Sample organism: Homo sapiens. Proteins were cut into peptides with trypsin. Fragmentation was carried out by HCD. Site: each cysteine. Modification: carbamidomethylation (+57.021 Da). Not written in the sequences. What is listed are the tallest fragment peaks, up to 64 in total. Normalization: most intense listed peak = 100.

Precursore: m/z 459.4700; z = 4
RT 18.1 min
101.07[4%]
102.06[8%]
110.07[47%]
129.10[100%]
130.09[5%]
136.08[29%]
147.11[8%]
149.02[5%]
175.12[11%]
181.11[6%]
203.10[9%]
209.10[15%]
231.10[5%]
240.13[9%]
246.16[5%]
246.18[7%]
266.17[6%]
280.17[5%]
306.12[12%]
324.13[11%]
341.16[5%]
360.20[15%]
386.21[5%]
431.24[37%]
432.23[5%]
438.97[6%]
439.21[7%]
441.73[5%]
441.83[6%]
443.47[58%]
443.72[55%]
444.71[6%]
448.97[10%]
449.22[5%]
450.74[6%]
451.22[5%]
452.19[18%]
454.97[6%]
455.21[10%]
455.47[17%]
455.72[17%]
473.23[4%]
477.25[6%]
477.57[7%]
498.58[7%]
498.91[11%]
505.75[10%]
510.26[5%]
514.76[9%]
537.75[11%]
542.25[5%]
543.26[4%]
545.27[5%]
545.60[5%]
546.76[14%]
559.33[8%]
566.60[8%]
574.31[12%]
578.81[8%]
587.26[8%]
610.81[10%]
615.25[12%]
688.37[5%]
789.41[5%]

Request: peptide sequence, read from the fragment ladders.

Precursor m/z 459.4700 at 4+ works out to 1833.851 Da neutral mass.

The y ions, taken from the C-terminus, build up from water plus a proton (19.018):
y1 175.12: +156.10 = R
y2 246.16: +71.04 = A
y3 360.20: +114.04 = N
y4 431.24: +71.04 = A
y5 559.33: +128.09 = K
y6 688.37: +129.04 = E
Between the last y ion and the whole peptide (MH+): 1146.49 = an unresolved gap

The b ladder begins at 1.007 (a proton) and is read from the N-terminus:
b2 209.10: +208.09 = a gap that may be A + H (this step gives no order)
b3 324.13: +115.03 = D
b4 452.19: +128.06 = Q
b5 615.25: +163.06 = Y

b 615.25 plus y 688.37 differs from the neutral mass plus two protons by 532.25 = an unresolved gap

These singly charged ions give only part of the sequence: [gap 208.09]DQY[gap 532.25]EKANAR.

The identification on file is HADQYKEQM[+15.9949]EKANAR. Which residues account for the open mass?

208.09 = HA (calculated 208.096)
532.25 = KEQM[+15.9949] (calculated 532.232)
Peptide mass: 1833.843 Da (calculated).

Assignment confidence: 99%
Assignments: 175.12 = y1, 246.16 = y2, 360.20 = y3, 431.24 = y4, 559.33 = y5, 280.17 = y5(2+), 688.37 = y6, 546.76 = y9(2+), 610.81 = y10(2+), 566.60 = y14(3+), 209.10 = b2, 324.13 = b3, 452.19 = b4, 615.25 = b5, 473.23 = y8-H2O(2+), 514.76 = y9-CH4SO(2+), 537.75 = y9-H2O(2+), 578.81 = y10-CH4SO(2+), 306.12 = b3-H2O, 181.11 = a2, 587.26 = a5, 443.47 = precursor-CH4SO(4+), 454.97 = precursor-H2O(4+), 455.21 = precursor-NH3(4+), 101.07 = immonium Q, 102.06 = immonium E, 110.07 = immonium H, 136.08 = immonium Y, 443.72 = precursor-CH4SO(4+) iso1